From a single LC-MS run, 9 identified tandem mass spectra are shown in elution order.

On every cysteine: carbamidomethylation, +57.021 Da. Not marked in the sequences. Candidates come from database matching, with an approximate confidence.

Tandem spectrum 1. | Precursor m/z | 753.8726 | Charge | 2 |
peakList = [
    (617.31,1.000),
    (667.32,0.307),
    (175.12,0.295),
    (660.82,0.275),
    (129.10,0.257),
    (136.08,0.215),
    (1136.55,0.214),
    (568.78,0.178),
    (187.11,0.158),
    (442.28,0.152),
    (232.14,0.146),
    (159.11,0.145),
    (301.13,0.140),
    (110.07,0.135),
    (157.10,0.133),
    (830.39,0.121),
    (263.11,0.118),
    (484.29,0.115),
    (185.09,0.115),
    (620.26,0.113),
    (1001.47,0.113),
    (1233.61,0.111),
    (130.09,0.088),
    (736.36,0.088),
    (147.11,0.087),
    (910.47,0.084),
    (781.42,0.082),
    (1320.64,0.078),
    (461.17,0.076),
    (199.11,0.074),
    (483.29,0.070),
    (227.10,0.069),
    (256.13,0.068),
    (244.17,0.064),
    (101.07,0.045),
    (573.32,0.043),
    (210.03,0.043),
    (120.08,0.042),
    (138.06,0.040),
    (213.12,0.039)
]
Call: SVSPPEEHAMPIGR (very strong, 99%)
Mods: none
Molecular formula: C64H103N19O21S
Precursor error: +0.7 ppm
Organism: Homo sapiens
Assignments: imm. H at 110.07 | int(SP-28) at 157.10 | a2 at 159.11 | y1 at 175.12 | int(SP) at 185.09 | b2 at 187.11 | int(PE-28) at 199.11 | int(PE) at 227.10 | y2 at 232.14 | b3-18 at 256.13 | y4 at 442.28 | y10^2 at 568.78 | y5 at 573.32 | y11^2 at 617.31 | y12^2 at 660.82 | y7 at 781.42 | y8 at 910.47 | y10 at 1136.55 | y11 at 1233.61 | y12 at 1320.64

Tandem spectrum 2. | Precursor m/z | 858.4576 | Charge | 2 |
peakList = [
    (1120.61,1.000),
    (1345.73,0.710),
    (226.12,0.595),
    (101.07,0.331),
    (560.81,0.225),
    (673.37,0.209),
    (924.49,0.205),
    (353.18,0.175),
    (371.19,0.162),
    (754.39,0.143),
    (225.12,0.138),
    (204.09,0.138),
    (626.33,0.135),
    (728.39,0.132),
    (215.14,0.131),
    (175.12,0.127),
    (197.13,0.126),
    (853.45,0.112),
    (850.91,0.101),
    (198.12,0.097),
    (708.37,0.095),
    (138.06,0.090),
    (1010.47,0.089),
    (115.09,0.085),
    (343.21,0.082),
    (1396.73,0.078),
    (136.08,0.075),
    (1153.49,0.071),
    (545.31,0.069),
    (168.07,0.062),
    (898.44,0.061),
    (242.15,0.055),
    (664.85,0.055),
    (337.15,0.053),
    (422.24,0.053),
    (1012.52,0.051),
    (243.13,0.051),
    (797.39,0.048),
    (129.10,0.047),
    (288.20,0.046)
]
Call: Q[+0.9840]LQPQPVAVQGPEPAR (strong, 90%) / QLQ[+0.9840]PQPVAVQGPEPAR (very weak, 5%)
Mods: deamidation on Q1
Molecular formula: C75H122N22O24
Precursor error: +0.2 ppm
Organism: Homo sapiens
Assignments, taking the likeliest candidate: imm. Q at 101.07 | y1 at 175.12 | int(PV) at 197.13 | int(QP-28) at 198.12 | a2 at 215.14 | b2-18 at 225.12 | int(QP) at 226.12 | int(LQ) at 242.15 | b2 at 243.13 | y3 at 343.21 | b3-18 at 353.18 | b3 at 371.19 | int(PQPV) at 422.24 | y11^2 at 560.81 | y6 at 626.33 | y13-17^2 at 664.85 | y13^2 at 673.37 | y14-18^2 at 728.39 | y7 at 754.39 | y8 at 853.45 | y9 at 924.49 | y11 at 1120.61 | y13 at 1345.73

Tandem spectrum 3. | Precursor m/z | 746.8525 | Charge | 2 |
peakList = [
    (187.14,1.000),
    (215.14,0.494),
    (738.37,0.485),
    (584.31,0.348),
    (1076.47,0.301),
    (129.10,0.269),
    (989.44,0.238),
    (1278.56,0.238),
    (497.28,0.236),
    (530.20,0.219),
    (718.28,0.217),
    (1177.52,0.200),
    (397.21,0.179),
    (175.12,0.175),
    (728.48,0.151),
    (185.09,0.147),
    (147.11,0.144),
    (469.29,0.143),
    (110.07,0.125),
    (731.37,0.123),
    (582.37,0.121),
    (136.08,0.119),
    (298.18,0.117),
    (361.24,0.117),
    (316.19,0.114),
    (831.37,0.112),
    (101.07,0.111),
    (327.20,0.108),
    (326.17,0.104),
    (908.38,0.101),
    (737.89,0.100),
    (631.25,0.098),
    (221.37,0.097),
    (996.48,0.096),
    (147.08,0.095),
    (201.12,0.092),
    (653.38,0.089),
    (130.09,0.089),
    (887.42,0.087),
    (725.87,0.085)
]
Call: TLTTSGTLSTHMDQ (very strong, 99%)
Mods: none
Molecular formula: C60H101N17O25S
Precursor error: +2.0 ppm
Organism: Homo sapiens
Assignments: imm. Q at 101.07 | imm. H at 110.07 | y1 at 147.08 | a2 at 187.14 | int(LS) at 201.12 | b2 at 215.14 | b3-18 at 298.18 | b3 at 316.19 | y4 at 530.20 | y5 at 631.25 | y6 at 718.28 | y7 at 831.37 | y9 at 989.44 | y10 at 1076.47 | y11 at 1177.52 | y12 at 1278.56

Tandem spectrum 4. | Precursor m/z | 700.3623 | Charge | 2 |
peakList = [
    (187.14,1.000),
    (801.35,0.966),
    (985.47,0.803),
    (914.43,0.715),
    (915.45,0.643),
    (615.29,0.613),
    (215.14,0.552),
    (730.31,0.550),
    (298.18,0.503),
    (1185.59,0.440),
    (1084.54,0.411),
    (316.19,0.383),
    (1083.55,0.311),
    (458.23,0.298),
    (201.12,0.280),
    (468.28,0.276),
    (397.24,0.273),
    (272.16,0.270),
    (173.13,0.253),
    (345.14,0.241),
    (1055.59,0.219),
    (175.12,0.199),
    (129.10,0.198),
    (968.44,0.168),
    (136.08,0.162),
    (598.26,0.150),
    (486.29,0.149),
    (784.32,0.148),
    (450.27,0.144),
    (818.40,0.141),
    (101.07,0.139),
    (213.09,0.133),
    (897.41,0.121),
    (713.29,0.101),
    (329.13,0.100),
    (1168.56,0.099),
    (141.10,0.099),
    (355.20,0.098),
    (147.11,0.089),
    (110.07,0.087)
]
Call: TITVALADGGRPDN (very strong, 99%)
Mods: none
Molecular formula: C58H98N18O22
Precursor error: -0.2 ppm
Organism: Homo sapiens
Assignments: int(TV-28) at 173.13 | a2 at 187.14 | int(TV) at 201.12 | int(PD) at 213.09 | b2 at 215.14 | int(TVA) at 272.16 | b3-18 at 298.18 | b3 at 316.19 | y3 at 345.14 | b4-18 at 397.24 | b5-18 at 468.28 | b5 at 486.29 | y6-17 at 598.26 | y6 at 615.29 | y7-17 at 713.29 | y7 at 730.31 | y8-17 at 784.32 | y8 at 801.35 | y9-17 at 897.41 | y9 at 914.43 | y10-17 at 968.44 | y10 at 985.47 | b11 at 1055.59 | y11 at 1084.54 | y12-17 at 1168.56 | y12 at 1185.59

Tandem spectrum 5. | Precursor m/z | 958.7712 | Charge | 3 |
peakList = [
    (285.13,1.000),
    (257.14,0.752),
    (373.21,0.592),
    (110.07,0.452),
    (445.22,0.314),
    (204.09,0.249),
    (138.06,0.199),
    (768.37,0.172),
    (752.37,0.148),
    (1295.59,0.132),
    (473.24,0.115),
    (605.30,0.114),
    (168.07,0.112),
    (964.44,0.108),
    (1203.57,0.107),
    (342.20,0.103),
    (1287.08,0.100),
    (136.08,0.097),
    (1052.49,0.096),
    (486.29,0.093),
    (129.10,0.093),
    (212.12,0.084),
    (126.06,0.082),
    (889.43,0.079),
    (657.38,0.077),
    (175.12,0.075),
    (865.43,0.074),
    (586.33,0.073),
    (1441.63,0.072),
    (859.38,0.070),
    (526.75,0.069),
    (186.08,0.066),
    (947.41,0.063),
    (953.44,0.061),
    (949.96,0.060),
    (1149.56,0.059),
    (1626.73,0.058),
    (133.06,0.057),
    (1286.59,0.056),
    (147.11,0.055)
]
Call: HFPEAGIHYPDSTTGDGKPLATDYNGN (strong, 90%)
Mods: none
Molecular formula: C126H180N34O44
Precursor error: +0.9 ppm
Organism: Homo sapiens
Assignments: imm. H at 110.07 | y1 at 133.06 | imm. Y at 136.08 | a2 at 257.14 | b2 at 285.13 | b8^2 at 445.22 | b9^2 at 526.75 | int(PEAGIH) at 605.30 | b7 at 752.37 | b8 at 889.43 | y9-17 at 947.41 | y9 at 964.44 | b9 at 1052.49 | b10 at 1149.56 | y25-18^2 at 1286.59 | y25-17^2 at 1287.08 | y25^2 at 1295.59

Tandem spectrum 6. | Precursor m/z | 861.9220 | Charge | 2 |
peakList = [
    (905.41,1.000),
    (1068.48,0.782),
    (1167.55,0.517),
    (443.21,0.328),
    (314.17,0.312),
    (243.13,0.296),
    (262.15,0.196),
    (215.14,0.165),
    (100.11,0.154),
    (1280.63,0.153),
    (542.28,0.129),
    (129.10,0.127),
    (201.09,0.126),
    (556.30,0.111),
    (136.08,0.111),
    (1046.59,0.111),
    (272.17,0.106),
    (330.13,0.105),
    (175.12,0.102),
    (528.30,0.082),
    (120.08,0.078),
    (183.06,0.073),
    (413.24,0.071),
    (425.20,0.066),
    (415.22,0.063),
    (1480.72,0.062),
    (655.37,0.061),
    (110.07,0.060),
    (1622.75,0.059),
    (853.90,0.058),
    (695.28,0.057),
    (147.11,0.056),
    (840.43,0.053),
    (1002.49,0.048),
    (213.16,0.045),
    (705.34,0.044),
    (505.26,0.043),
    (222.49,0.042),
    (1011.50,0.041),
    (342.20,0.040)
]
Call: LEAEIVYPITCGDSR (very strong, 99%)
Mods: only the fixed ones
Molecular formula: C74H119N19O26S
Precursor error: +0.0 ppm
Organism: Homo sapiens
Assignments: imm. Y at 136.08 | y1 at 175.12 | int(EA) at 201.09 | int(IV) at 213.16 | a2 at 215.14 | b2 at 243.13 | y2 at 262.15 | b3 at 314.17 | int(EAE) at 330.13 | int(EIV) at 342.20 | int(AEIV) at 413.24 | a4 at 415.22 | b4-18 at 425.20 | b4 at 443.21 | int(EIVY) at 505.26 | a5 at 528.30 | b5 at 556.30 | b6 at 655.37 | y6 at 695.28 | y12^2 at 705.34 | y8 at 905.41 | y9 at 1068.48 | y10 at 1167.55 | y11 at 1280.63 | y13 at 1480.72

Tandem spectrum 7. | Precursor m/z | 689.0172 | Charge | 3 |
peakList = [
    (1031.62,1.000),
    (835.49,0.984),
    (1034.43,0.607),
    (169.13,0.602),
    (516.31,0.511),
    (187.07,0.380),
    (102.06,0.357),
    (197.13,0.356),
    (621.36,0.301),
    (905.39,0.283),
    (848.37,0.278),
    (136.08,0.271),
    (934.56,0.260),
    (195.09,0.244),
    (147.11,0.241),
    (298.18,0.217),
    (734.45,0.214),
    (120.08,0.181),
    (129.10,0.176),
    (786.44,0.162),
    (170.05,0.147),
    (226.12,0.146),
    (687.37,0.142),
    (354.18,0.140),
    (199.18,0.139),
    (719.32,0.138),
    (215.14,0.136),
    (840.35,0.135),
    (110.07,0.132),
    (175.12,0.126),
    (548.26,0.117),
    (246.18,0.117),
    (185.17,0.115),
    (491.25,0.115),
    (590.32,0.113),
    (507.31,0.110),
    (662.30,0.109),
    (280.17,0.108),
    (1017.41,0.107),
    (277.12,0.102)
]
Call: GHPQQNGEGEPVTLFEVVK (very strong, 99%)
Mods: none
Molecular formula: C91H141N25O30
Precursor error: +1.0 ppm
Organism: Homo sapiens
Assignments: imm. E at 102.06 | imm. H at 110.07 | imm. F at 120.08 | y1-18 at 129.10 | y1 at 147.11 | int(PV-28) at 169.13 | int(GE) at 187.07 | b2 at 195.09 | int(PV) at 197.13 | int(TL) at 215.14 | int(PQ) at 226.12 | y2 at 246.18 | int(FE) at 277.12 | int(PVT-18) at 280.17 | int(PVT) at 298.18 | int(PQQ) at 354.18 | int(TLFE) at 491.25 | y9-18^2 at 507.31 | y9^2 at 516.31 | b5 at 548.26 | y5 at 621.36 | b6 at 662.30 | int(PVTLFE) at 687.37 | b7 at 719.32 | y6 at 734.45 | y7 at 835.49 | b8 at 848.37 | b9 at 905.39 | y8 at 934.56 | b10-17 at 1017.41 | y9 at 1031.62 | b10 at 1034.43

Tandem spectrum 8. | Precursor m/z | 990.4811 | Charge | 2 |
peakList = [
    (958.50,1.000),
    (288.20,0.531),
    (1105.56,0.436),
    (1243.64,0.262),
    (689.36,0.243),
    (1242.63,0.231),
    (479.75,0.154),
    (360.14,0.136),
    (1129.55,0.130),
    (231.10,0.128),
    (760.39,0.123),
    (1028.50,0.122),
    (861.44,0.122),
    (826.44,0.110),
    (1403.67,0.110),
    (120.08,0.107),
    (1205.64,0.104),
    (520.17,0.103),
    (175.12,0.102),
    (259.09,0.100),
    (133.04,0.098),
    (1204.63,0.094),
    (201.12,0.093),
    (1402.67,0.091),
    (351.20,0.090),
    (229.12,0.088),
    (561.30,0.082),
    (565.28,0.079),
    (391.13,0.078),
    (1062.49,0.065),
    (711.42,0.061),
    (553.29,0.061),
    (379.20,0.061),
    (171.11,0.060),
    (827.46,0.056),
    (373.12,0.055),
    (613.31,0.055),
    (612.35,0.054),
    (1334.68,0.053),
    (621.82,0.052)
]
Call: [+42.0106]-TLCTEEVFPTAGAGTDLR (strong, 90%)
Mods: acetylation on the N-terminus
Molecular formula: C84H134N22O31S
Precursor error: +8.6 ppm
Organism: Homo sapiens
Assignments: imm. F at 120.08 | imm. C(cam) at 133.04 | y1 at 175.12 | int(EV-28) at 201.12 | int(EV) at 229.12 | int(TE) at 231.10 | int(EE) at 259.09 | y2 at 288.20 | int(TEE) at 360.14 | int(CTE-18) at 373.12 | int(CTE) at 391.13 | y10^2 at 479.75 | int(CTEE) at 520.17 | y11^2 at 553.29 | y5 at 561.30 | y7 at 689.36 | y8 at 760.39 | y9 at 861.44 | y10 at 958.50 | y11 at 1105.56 | y12 at 1204.63 | y12 M+1 at 1205.64

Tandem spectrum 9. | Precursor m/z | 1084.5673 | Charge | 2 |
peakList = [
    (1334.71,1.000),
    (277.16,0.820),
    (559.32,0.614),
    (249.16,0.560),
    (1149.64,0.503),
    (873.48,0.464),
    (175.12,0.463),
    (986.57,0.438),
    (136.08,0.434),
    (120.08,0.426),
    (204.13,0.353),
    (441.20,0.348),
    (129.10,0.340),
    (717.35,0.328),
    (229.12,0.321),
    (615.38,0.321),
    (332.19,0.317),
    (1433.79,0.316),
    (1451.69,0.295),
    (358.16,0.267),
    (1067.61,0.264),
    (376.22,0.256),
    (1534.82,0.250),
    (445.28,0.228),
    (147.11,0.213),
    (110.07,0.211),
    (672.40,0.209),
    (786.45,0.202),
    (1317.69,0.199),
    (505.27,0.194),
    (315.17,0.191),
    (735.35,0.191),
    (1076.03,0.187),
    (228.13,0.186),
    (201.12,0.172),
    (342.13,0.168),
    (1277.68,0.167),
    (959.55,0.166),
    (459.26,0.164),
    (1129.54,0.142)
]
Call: YIVEETVGQYLSNINLQGK (very strong, 99%)
Mods: none
Molecular formula: C97H154N24O32
Precursor error: +1.8 ppm
Organism: Homo sapiens
Assignments: y1-18 at 129.10 | imm. Y at 136.08 | y1 at 147.11 | int(TV) at 201.12 | y2 at 204.13 | int(NI) at 228.13 | int(VE) at 229.12 | a2 at 249.16 | b2 at 277.16 | y3-17 at 315.17 | y3 at 332.19 | int(VEE) at 358.16 | b3 at 376.22 | y4 at 445.28 | b4 at 505.27 | y5 at 559.32 | y6 at 672.40 | b6-18 at 717.35 | b6 at 735.35 | y7 at 786.45 | y8 at 873.48 | y9 at 986.57 | y10 at 1149.64 | y11 at 1277.68 | y12-17 at 1317.69 | y12 at 1334.71 | y13 at 1433.79 | y14 at 1534.82

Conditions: Sampled organism(s): Homo sapiens. Experimental condition: material: bladder tissue; method: LC-MS/MS, Q Exactive HF. Acquired with HCD fragmentation.